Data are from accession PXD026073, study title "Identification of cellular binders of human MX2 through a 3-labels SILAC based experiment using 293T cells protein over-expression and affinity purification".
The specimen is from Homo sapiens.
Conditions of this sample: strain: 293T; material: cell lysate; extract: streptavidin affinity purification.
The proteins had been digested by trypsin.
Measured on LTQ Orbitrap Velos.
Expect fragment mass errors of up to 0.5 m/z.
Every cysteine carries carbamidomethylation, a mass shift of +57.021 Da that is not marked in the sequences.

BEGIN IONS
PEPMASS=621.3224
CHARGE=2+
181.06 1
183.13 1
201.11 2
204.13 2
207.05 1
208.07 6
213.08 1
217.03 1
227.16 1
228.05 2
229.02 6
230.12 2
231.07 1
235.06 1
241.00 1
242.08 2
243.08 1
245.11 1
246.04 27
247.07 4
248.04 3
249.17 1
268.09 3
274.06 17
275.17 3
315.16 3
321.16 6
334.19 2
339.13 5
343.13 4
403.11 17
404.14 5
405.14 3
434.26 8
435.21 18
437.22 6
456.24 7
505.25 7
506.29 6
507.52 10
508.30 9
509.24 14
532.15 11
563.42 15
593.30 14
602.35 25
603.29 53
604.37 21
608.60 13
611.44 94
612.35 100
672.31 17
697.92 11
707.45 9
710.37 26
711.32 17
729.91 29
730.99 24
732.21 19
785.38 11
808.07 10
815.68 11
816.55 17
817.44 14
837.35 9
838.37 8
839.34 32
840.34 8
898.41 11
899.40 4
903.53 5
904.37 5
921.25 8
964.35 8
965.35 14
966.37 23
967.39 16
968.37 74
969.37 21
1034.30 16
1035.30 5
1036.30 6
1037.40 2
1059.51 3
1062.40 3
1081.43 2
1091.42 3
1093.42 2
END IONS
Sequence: CLEEFELLGK[+4.0251]
Conf.: almost certain, 99%
Also possible: none
Modified residues: a SILAC label on K10; Calculated mass: 1240.6311 Da; Stretches of unproven order: none
Explained peaks: 208.07 = y(2)+ | 246.04 = a(2)+ | 274.06 = b(2)+ | 321.16 = y(3)+ | 403.11 = b(3)+ | 404.14 = b(3)+ iso1 | 434.26 = y(4)+ | 532.15 = b(4)+ | 563.42 = y(5)+ | 612.35 = parent-H2O++ | 710.37 = y(6)+ | 808.07 = b(6)+ | 839.34 = y(7)+ | 840.34 = y(7)+ iso1 | 921.25 = b(7)+ | 968.37 = y(8)+ | 969.37 = y(8)+ iso1 | 1034.30 = b(8)+ | 1035.30 = b(8)+ iso1 | 1081.43 = y(9)+ | 1091.42 = b(9)+